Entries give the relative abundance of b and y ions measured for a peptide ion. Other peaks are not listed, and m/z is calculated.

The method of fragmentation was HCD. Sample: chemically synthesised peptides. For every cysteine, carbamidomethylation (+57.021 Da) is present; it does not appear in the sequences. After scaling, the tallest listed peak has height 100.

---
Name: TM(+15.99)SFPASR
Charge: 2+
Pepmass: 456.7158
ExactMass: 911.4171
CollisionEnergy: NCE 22
peaks:
  175.119: 2  # y1
  249.090: 43  # b2
  262.151: 1  # y2
  333.188: 2  # y3
  336.122: 9  # b3
  406.192: 12  # y7²⁺
  430.241: 52  # y4
  483.191: 6  # b4
  577.309: 14  # y5
  664.341: 100  # y6
  811.377: 2  # y7

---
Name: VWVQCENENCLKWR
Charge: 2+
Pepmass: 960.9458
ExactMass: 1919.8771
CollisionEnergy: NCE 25
peaks:
  175.119: 17  # y1
  286.155: 67  # b2
  361.198: 32  # y2
  385.223: 20  # b3
  489.293: 15  # y3
  513.282: 6  # b4
  602.377: 9  # y4
  673.313: 5  # b5
  704.808: 8  # y10²⁺
  762.408: 6  # y5
  768.838: 48  # y11²⁺
  802.355: 7  # b6
  818.372: 100  # y12²⁺
  876.451: 11  # y6
  911.412: 34  # y13²⁺
  916.398: 3  # b7
  1005.493: 10  # y7
  1045.441: 6  # b8
  1119.536: 26  # y8
  1248.579: 20  # y9
  1408.610: 45  # y10
  1432.598: 3  # b11
  1536.668: 33  # y11
  1560.693: 5  # b12
  1635.737: 14  # y12
  1746.773: 7  # b13

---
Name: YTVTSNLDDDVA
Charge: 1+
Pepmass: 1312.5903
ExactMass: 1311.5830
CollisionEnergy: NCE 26
peaks:
  364.187: 10  # b3
  465.234: 29  # b4
  552.266: 15  # b5
  666.309: 25  # b6
  779.393: 73  # b7
  894.420: 22  # b8
  949.411: 19  # y9
  1009.447: 27  # b9
  1048.479: 13  # y10
  1124.474: 100  # b10
  1223.543: 39  # b11

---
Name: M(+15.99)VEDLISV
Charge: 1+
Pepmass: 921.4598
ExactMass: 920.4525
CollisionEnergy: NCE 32
peaks:
  205.118: 2  # y2
  247.111: 34  # b2
  376.154: 32  # b3
  491.181: 100  # b4
  604.265: 38  # b5
  717.349: 5  # b6
  804.381: 1  # b7

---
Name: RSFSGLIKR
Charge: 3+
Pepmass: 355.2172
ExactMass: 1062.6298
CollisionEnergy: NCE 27
peaks:
  175.119: 27  # y1
  208.653: 16  # y3²⁺
  244.140: 8  # b2
  265.195: 10  # y4²⁺
  293.705: 8  # y5²⁺
  303.214: 57  # y2
  337.221: 6  # y6²⁺
  391.209: 23  # b3
  410.756: 1  # y7²⁺
  416.298: 87  # y3
  454.272: 5  # y8²⁺
  478.241: 8  # b4
  529.382: 14  # y4
  535.262: 100  # b5
  586.404: 22  # y5
  648.346: 39  # b6
  673.436: 7  # y6
  761.430: 2  # b7
  907.536: 2  # y8

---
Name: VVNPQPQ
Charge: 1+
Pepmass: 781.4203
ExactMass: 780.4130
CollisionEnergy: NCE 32
peaks:
  147.076: 5  # y1
  199.144: 6  # b2
  244.129: 100  # y2
  313.187: 30  # b3
  410.240: 7  # b4
  469.241: 26  # y4
  538.298: 11  # b5
  583.283: 10  # y5

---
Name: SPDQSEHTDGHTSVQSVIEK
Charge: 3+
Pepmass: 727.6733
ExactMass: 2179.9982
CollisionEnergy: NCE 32
peaks:
  147.113: 58  # y1
  185.092: 50  # b2
  276.155: 75  # y2
  300.119: 41  # b3
  389.239: 37  # y3
  428.178: 32  # b4
  488.308: 9  # y4
  564.306: 11  # y10²⁺
  575.340: 36  # y5
  592.817: 31  # y11²⁺
  596.237: 46  # b11²⁺
  646.761: 53  # b12²⁺
  700.854: 15  # y13²⁺
  703.398: 31  # y6
  769.384: 55  # y14²⁺
  781.311: 11  # b7
  802.467: 29  # y7
  803.840: 45  # b15²⁺
  833.905: 33  # y15²⁺
  847.356: 40  # b16²⁺
  877.421: 83  # y16²⁺
  889.499: 95  # y8
  896.890: 32  # b17²⁺
  941.451: 45  # y17²⁺
  953.432: 31  # b18²⁺
  990.547: 94  # y9
  997.386: 56  # b9
  998.964: 100  # y18²⁺
  1017.954: 15  # b19²⁺
  1054.407: 28  # b10
  1184.627: 14  # y11
  1191.466: 11  # b11
  1400.702: 14  # y13